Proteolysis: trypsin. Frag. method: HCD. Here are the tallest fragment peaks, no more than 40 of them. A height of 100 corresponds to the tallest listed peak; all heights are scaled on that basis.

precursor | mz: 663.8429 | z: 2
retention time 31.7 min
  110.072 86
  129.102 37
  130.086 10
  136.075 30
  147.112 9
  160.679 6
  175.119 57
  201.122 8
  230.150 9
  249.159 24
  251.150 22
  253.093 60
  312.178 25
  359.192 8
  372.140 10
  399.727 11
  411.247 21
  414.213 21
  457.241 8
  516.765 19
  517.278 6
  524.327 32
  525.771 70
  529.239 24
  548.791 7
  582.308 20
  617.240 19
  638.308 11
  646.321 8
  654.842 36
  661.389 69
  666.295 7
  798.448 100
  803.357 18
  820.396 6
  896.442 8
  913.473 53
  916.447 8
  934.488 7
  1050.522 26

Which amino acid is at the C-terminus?
R = arginine.

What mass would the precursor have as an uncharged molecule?
A neutral mass of 1325.671 Da follows from (m/z − 1.00728) × 2.

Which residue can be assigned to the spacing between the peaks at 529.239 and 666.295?
The distance between the peaks is 137.056, which fits the residue mass of histidine (H), 137.059.

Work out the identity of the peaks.
110.07 = immonium H, 136.08 = immonium Y, 175.12 = y1, 249.16 = a2, 251.15 = internal-LH, 253.09 = internal-HD, 312.18 = y2, 399.73 = y6++, 411.25 = y3, 414.21 = b3, 457.24 = y7++, 516.77 = y8-H2O++, 524.33 = y4, 525.77 = y8++, 529.24 = b4, 582.31 = y9++, 638.31 = a5, 654.84 = p-H2O++, 661.39 = y5, 666.30 = b5, 798.45 = y6, 803.36 = b6, 896.44 = y7-NH3, 913.47 = y7, 916.45 = b7, 1050.52 = y8

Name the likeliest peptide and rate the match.
YLHDHHLVHR (confidence 0.99)